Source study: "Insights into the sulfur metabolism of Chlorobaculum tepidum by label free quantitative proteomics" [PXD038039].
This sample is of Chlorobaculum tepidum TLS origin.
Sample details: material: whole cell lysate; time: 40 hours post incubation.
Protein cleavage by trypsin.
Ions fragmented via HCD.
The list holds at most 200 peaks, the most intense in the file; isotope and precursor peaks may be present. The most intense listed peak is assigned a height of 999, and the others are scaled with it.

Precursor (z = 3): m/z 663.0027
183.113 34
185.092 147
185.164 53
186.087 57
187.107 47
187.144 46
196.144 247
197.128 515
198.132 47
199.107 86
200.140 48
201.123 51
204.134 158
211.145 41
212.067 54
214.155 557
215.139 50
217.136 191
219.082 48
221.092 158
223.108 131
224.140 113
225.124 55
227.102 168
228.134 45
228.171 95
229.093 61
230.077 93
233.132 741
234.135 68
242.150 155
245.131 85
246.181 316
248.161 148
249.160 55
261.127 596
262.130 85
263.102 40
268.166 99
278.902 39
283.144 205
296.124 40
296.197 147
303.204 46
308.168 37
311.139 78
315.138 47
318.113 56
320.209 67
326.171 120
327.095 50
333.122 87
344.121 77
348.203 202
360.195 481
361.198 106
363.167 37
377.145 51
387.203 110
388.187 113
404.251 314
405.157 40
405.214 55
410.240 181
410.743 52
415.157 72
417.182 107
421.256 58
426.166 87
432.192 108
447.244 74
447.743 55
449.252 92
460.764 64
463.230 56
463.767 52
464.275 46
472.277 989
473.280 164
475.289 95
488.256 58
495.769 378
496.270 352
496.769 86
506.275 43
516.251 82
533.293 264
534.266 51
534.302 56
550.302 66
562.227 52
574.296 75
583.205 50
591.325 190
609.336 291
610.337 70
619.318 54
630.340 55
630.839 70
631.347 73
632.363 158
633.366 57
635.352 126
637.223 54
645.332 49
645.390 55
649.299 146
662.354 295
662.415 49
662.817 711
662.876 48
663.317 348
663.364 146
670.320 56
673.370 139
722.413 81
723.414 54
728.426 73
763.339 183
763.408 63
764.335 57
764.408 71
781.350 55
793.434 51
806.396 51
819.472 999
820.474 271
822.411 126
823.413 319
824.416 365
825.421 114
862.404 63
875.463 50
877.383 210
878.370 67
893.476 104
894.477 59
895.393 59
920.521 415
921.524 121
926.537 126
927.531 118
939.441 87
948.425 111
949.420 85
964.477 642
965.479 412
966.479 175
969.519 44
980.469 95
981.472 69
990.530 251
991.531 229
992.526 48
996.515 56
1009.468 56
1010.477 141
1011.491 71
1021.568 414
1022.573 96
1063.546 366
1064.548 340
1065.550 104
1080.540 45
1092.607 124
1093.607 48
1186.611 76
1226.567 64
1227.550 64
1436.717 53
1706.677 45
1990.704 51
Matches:
1) QIYFDNNATTPLHPEVK 0.99
PTMs: none
Elemental formula: C90H135N23O28
Error: +0.8 ppm
Explained intensity: 34%
Bond coverage: 11 of 16
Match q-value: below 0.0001
From protein: cysteine desulfurase (iscS, Q8KB03)
Residues: 5-21
Species: Chlorobaculum tepidum
Stretches of unproven order: Q1-I2, F4-N6, P14-E15, V16-K17
Fragment annotation: 246.181 y2; 472.277 y4; 609.336 y5; 722.413 y6; 819.472 y7; 410.240 y7++; 920.521 y8; 460.764 y8++; 1021.568 y9; 1092.607 y10; 242.150 b2; 405.214 b3; 781.350 b6; 895.393 b7; 228.171 y2-H2O; 591.325 y5-H2O; 224.140 b2-H2O; 225.124 b2-NH3; 387.203 b3-H2O; 388.187 b3-NH3; 534.266 b4-H2O; 649.299 b5-H2O; 763.339 b6-H2O; 877.383 b7-H2O; 878.370 b7-NH3; 948.425 b8-H2O; 862.404 b15-H2O++; 214.155 a2; 326.171 int(PEV); 344.121 int(DNN); 348.203 int(PLH); 377.145 int(FDN); 415.157 int(DNNA); 426.166 int(YFD); 449.252 int(TPLH); 463.230 int(HPEV); 574.296 int(PLHPE); 673.370 int(PLHPEV); 410.743 y7++ M+1; 473.280 y4 M+1; 610.337 y5 M+1; 723.414 y6 M+1; 820.474 y7 M+1; 921.524 y8 M+1; 949.420 b8-H2O M+1; 1022.573 y9 M+1; 1093.607 y10 M+1
Probable second peptide in the scan: M(ox)LVSNMVEGVTK, 2+, precursor 662.34. Ions: 248.161 y2; 261.127 b2; 360.195 b3; 404.251 y4; 533.293 y5; 632.363 y6; 964.477 y9; 1063.546 y10